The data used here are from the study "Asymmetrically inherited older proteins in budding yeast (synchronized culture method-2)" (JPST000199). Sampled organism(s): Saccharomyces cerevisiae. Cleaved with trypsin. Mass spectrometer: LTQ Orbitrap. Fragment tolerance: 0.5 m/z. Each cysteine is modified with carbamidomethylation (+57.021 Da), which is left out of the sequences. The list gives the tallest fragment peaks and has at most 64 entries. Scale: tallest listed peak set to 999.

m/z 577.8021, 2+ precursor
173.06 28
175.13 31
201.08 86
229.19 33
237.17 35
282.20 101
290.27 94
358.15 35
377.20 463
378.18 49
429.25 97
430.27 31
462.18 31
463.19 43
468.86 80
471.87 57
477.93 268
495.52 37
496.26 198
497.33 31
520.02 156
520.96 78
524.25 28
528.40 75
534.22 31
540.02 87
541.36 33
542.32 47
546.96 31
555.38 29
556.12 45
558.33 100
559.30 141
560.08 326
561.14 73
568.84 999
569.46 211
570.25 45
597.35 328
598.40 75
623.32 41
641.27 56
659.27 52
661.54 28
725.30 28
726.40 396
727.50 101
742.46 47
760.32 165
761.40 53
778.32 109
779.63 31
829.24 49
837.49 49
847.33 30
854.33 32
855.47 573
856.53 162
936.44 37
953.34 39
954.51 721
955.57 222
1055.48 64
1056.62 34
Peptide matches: {"VTVEETLSDR[Label:13C(6)]": 0.99}
Formula: C41[13C]6H81N13O20; Calculated mass: 1153.5922 Da; Precursor mass error: -2.2 ppm; Share of listed intensity explained: 64%; Backbone bonds with an ion: 6 of 9; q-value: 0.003; Source protein: Tricalbin-3 (TCB3, Q03640); Location: 263-272; Neutral mass: 1153.590 Da; Stretches of unproven order: L7-R10
Fragment ions:
mz,ion
173.06,a2
201.08,b2
282.20,b3-H2O
290.27,y5-H2O 2+
429.25,b4
430.27,b4 isotope
468.86,y8-H2O 2+
477.93,y8 2+
496.26,y4
497.33,y4 isotope
528.40,y9 2+
558.33,b5
568.84,p-H2O 2+
597.35,y5
598.40,y5 isotope
641.27,b6-H2O
659.27,b6
726.40,y6
727.50,y6 isotope
837.49,y7-H2O
855.47,y7
856.53,y7 isotope
936.44,y8-H2O
954.51,y8
955.57,y8 isotope
1055.48,y9
1056.62,y9 isotope